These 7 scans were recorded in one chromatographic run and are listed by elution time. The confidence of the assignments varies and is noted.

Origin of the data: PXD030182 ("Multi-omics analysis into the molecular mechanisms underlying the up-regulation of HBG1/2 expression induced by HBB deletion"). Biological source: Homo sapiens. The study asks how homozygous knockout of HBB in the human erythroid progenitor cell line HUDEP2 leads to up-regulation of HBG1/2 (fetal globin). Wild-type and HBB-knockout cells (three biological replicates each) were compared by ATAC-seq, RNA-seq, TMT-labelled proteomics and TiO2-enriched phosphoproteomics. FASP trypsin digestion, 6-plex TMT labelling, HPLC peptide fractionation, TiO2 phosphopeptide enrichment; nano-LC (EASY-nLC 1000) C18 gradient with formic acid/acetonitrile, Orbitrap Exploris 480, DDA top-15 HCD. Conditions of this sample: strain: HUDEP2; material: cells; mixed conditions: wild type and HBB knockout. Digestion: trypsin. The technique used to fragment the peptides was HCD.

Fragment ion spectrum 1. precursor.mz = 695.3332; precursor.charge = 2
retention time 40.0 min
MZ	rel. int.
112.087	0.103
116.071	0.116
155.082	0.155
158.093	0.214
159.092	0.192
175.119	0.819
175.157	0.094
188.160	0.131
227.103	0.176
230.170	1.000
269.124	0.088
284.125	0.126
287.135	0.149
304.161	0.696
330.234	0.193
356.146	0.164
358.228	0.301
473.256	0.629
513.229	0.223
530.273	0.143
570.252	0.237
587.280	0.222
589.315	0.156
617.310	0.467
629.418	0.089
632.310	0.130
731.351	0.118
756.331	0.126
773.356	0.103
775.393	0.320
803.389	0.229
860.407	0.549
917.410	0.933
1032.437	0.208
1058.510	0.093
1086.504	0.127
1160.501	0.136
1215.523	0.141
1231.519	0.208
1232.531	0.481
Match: none found

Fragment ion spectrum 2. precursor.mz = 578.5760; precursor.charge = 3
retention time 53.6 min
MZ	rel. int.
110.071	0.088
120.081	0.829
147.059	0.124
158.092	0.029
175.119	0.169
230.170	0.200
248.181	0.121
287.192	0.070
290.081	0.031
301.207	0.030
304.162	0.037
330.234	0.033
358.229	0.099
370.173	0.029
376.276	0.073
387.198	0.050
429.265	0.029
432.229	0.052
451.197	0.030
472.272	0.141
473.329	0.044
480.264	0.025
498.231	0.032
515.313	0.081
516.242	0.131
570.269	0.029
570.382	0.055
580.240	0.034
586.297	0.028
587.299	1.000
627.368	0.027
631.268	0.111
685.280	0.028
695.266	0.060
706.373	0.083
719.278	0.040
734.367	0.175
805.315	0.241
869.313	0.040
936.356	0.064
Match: [+229.1629]-GANDFMC[+71.0371]DEM[+15.9949]ER (prob. 90%)
Peak assignments:
immonium F: 120.081
y_1-NH3: 158.092
y_1: 175.119
cleaved tag: 230.170
b_1: 287.192
internal C[+71.0371]D: 290.081
y_2: 304.162
a_2: 330.234
b_2: 358.229
y_3-CH4SO: 387.198
y_3: 451.197
b_3: 472.272
y_4-CH4SO: 516.242
b_4-NH3: 570.269
y_4: 580.240
b_4: 587.299
y_5-CH4SO: 631.268
y_5: 695.266
a_5: 706.373
b_5: 734.367
y_6-CH4SO: 805.315
y_6: 869.313
y_7-CH4SO: 936.356

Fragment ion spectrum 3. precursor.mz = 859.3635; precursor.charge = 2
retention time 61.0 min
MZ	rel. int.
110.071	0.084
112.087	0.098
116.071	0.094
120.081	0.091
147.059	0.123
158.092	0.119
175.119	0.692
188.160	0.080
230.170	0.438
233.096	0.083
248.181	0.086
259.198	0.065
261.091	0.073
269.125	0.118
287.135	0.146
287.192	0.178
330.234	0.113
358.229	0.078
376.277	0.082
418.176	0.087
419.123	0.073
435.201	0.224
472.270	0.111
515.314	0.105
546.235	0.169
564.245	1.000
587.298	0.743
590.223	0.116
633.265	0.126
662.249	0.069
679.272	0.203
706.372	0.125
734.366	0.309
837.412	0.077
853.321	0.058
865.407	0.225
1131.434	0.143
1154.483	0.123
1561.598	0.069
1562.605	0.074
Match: [+229.1629]-GANDFMC[+71.0371]DEMER (prob. 90%)
Peak assignments:
immonium R-NH3: 112.087
immonium F: 120.081
y_1-NH3: 158.092
y_1: 175.119
cleaved tag: 230.170
internal EM-CO: 233.096
a_1: 259.198
internal EM: 261.091
y_2-NH3: 287.135
b_1: 287.192
a_2: 330.234
b_2: 358.229
y_3-NH3: 418.176
internal C[+71.0371]DE: 419.123
y_3: 435.201
b_3: 472.270
y_4-H2O: 546.235
y_4: 564.245
b_4: 587.298
y_5-NH3: 662.249
y_5: 679.272
a_5: 706.372
b_5: 734.366
a_6: 837.412
y_6: 853.321
b_6: 865.407
y_8: 1131.434
b_8: 1154.483

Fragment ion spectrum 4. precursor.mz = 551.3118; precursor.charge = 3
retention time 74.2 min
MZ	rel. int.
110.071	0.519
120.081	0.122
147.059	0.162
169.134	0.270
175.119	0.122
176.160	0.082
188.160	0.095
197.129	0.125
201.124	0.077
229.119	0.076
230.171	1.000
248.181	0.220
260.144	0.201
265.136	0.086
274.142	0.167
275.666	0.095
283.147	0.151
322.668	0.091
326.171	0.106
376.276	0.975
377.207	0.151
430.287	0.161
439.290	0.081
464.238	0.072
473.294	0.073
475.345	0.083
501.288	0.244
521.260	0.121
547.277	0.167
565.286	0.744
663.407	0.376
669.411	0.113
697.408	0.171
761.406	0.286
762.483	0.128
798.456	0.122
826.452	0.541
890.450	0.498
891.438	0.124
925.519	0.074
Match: [+229.1629]-M[+15.9949]STPVEVLC[+71.0371]K[+229.1629] (prob. 90%)
Peak assignments:
cleaved tag: 230.171
y_2 2+: 275.666
internal PVE: 326.171
y_1: 376.276
b_1: 377.207
b_2: 464.238
b_3-CH4SO: 501.288
b_3-H2O: 547.277
b_3: 565.286
y_3: 663.407
b_5-CH4SO: 697.408
b_5: 761.406
y_4: 762.483
b_6-CH4SO: 826.452
b_6: 890.450
b_7-CH4SO: 925.519

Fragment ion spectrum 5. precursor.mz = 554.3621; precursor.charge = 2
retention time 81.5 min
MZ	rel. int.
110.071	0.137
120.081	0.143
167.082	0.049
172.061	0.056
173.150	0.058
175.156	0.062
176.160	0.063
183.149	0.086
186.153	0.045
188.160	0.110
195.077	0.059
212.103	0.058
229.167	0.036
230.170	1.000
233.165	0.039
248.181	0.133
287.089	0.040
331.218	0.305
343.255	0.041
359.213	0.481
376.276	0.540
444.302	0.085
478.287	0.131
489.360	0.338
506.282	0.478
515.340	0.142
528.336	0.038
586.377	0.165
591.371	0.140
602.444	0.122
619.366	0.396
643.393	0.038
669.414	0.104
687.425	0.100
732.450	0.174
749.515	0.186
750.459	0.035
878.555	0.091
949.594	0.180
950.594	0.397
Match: no reliable match

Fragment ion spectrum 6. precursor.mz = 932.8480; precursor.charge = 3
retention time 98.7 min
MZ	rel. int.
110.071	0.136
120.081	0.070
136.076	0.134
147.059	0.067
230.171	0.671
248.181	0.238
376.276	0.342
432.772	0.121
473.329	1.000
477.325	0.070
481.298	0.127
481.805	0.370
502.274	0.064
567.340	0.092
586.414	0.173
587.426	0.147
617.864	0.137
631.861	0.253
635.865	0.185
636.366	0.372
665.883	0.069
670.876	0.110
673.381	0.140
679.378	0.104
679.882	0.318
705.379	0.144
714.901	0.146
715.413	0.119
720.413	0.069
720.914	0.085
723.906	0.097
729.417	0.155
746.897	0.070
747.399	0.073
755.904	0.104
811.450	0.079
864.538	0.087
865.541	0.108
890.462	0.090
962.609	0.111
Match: [+229.1629]-K[+229.1629]FLDGNEM[+15.9949]TLADC[+71.0371]NLLPK[+229.1629] (prob. 90%)
Peak assignments:
immonium F: 120.081
cleaved tag: 230.171
y_1: 376.276
y_2: 473.329
b_4 2+: 481.805
b_6 2+: 567.340
y_3: 586.414
b_1: 587.426
b_7 2+: 631.861
b_8 2+: 705.379
b_9-H2O 2+: 746.897
b_9-H2O 2+ M+1: 747.399
b_9 2+: 755.904
b_4: 962.609

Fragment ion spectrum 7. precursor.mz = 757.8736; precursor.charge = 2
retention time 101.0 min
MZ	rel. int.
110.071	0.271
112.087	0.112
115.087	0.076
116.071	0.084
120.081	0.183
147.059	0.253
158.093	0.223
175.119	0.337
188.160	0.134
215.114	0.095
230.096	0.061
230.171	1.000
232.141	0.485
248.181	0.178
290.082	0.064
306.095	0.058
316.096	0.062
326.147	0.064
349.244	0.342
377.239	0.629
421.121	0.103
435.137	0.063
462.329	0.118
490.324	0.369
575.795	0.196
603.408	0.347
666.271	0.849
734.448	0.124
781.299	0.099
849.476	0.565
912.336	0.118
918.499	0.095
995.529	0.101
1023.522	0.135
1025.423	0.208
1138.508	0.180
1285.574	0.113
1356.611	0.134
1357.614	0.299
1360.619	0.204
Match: [+229.1629]-FILMDC[+71.0371]MEGR (prob. 90%)
Peak assignments:
immonium R-NH3: 112.087
immonium F: 120.081
y_1-NH3: 158.093
y_1: 175.119
y_2-NH3: 215.114
cleaved tag: 230.171
y_2: 232.141
internal DC[+71.0371]: 290.082
internal C[+71.0371]M: 306.095
a_1: 349.244
b_1: 377.239
internal MDC[+71.0371]: 421.121
internal C[+71.0371]ME: 435.137
a_2: 462.329
b_2: 490.324
b_3: 603.408
y_5: 666.271
b_4: 734.448
y_6: 781.299
b_5: 849.476
y_7: 912.336
a_6: 995.529
b_6: 1023.522
y_8: 1025.423
y_9: 1138.508